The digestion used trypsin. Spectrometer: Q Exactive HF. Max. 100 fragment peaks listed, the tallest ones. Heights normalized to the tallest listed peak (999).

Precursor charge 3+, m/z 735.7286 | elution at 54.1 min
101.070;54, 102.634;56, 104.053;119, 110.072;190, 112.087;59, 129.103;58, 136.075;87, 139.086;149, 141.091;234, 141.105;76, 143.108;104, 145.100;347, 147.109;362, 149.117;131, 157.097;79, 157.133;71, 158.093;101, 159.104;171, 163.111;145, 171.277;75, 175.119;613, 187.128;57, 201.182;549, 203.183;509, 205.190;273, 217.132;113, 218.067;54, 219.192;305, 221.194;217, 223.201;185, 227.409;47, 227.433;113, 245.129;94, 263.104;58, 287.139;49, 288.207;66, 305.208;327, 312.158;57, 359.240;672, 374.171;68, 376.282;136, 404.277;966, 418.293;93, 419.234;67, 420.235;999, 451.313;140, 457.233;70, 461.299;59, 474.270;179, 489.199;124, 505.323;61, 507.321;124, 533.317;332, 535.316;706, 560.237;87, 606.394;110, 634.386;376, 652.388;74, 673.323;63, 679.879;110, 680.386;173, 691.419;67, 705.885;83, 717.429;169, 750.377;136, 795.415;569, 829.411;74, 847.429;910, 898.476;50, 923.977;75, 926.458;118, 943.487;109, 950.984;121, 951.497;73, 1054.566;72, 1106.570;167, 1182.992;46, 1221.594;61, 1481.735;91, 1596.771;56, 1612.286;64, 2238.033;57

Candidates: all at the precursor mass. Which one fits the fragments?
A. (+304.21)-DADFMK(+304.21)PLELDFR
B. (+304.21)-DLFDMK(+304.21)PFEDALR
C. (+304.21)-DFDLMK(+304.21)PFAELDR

(+304.21)-DLFDMK(+304.21)PFEDALR, listed as B.

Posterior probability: 99%
Ions assigned:
420.235 → b1
847.429 → y7
359.240 → y3
175.119 → y1
795.415 → b4
533.317 → b2
474.270 → y4
680.386 → b3
750.377 → y6
489.199 → int PFED
950.984 → b11-NH3++
104.053 → M immonium
926.458 → b5
679.879 → b6++
158.093 → y1-NH3
560.237 → int PFEDA
705.885 → y9++
923.977 → b10++
652.388 → a3
829.411 → y7-H2O
457.233 → y4-NH3
374.171 → int PFE
288.207 → y2
505.323 → a2
112.087 → R-NH3 immonium